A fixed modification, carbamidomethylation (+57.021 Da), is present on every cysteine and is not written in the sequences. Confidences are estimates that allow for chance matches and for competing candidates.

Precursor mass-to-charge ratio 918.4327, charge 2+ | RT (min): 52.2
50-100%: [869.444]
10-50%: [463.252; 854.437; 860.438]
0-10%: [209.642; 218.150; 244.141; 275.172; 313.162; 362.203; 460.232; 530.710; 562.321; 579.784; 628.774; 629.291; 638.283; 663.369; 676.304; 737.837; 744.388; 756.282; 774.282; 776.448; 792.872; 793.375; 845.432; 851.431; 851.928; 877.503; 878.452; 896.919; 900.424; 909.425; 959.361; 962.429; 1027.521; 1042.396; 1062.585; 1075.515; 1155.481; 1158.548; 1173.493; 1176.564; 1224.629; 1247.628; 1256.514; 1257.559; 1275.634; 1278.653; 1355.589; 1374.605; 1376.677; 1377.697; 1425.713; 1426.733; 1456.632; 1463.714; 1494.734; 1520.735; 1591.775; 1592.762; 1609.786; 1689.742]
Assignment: RSS[Phospho]FSEGQTLTVTSGAK
Confidence: 0.95
PTMs: phosphorylation on S3
Calculated monoisotopic mass: 1834.8462 Da
Explained intensity: 72%
Bond coverage: 13 of 16
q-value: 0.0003
Species: Homo sapiens
Order not fixed by the main ion series: R1-S2, S5-E6, G7-Q8
Annotation: {"y2": 218.150, "y3": 275.172, "y4": 362.203, "y5": 463.252, "y6": 562.321, "y7": 663.369, "y8": 776.448, "y9": 877.503, "y11": 1062.585, "y13": 1278.653, "y14": 1425.713, "b2": 244.141, "b6": 774.282, "b8": 959.361, "b9^2": 530.710, "b10": 1173.493, "b13^2": 737.837, "b16": 1689.742, "y15-H3PO4": 1494.734, "b3-H3PO4": 313.162, "b4-H3PO4": 460.232, "b6-H3PO4": 676.304, "b6-H2O": 756.282, "b9-H3PO4": 962.429, "b9-H2O": 1042.396, "b10-H3PO4": 1075.515, "b10-H2O": 1155.481, "b11-H3PO4": 1176.564, "b11-H2O^2": 628.774, "b12-H3PO4": 1275.634, "b12-H2O": 1355.589, "b13-H3PO4": 1376.677, "b13-H2O": 1456.632, "b14-H3PO4": 1463.714, "b15-H3PO4": 1520.735, "b16-H3PO4": 1591.775, "parent-H3PO4^2": 869.444, "parent-H2O^2": 909.425}

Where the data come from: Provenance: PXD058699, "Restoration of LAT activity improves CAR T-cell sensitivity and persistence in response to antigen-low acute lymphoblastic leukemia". The sample comes from Homo sapiens. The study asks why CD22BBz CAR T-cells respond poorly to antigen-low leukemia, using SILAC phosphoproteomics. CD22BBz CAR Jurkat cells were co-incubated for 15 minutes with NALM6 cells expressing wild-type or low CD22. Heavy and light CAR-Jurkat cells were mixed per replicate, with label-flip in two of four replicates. Recorded for this sample: strain: Jurkat (CD22BBz CAR clone) co-incubated with NALM6; material: cells; time: 15 min co-incubation; extract: phosphopeptides (TiO2 and Fe-NTA enrichment); fraction: high pH fraction 11. Digestion of the proteins employed trypsin. The measurements used Q Exactive HF-X as the mass spectrometer and HCD for fragmentation.